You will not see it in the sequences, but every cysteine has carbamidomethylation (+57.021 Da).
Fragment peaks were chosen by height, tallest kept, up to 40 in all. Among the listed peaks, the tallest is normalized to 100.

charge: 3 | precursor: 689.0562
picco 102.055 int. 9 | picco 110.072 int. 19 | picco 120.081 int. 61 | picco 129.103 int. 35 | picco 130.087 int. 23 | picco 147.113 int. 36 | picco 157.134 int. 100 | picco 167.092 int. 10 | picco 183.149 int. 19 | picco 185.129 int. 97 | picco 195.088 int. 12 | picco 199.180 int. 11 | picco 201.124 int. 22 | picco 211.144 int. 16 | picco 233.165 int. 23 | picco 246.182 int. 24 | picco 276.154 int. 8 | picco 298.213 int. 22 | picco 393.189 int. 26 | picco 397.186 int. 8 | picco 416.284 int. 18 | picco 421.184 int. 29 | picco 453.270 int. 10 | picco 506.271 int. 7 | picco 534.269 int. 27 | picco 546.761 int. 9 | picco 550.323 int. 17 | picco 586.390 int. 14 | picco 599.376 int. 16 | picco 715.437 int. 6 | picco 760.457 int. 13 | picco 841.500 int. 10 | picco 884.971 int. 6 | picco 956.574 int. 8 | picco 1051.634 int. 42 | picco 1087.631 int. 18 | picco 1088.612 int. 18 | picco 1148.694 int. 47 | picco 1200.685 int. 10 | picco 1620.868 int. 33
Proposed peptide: ALIFPEGHIMQIEGLGLVK
Probability correct: 99%
Other candidates: none found
Modifications: none
Molecular formula: C96H157N23O25S
Monoisotopic mass: 2064.1442 Da
Share of listed intensity explained: 65%
Measured neutral mass: 2064.147 Da
Stretches of unproven order: A1-L2, P5-H8, Q11-I12, G14-L15, G16-L17
Interpreted peaks: 157.13 (a2+); 185.13 (b2+); 120.08 (F immonium); 147.11 (y1+); 129.10 (y1-H2O+); 1620.87 (y15+); 421.18 (int PEGH); 534.27 (int PEGHI); 246.18 (y2+); 130.09 (y1-NH3+); 298.21 (b3+); 110.07 (H immonium); 416.28 (y4+); 1087.63 (y10+); 586.39 (y6+); 195.09 (int GH); 1200.69 (y11+); 167.09 (int GH-CO); 102.06 (E immonium); 956.57 (y9+); 715.44 (y7+)
Likely interfering peptide: DLPPLIEPIIEK (2+, m/z 688.91): 276.15 (y2+); 599.38 (y5+); 841.50 (y7+); 1051.63 (y9+); 1148.69 (y10+)

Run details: The sample: material: cell pellet. Peptides were generated by digestion with trypsin. Which instrument? Q Exactive.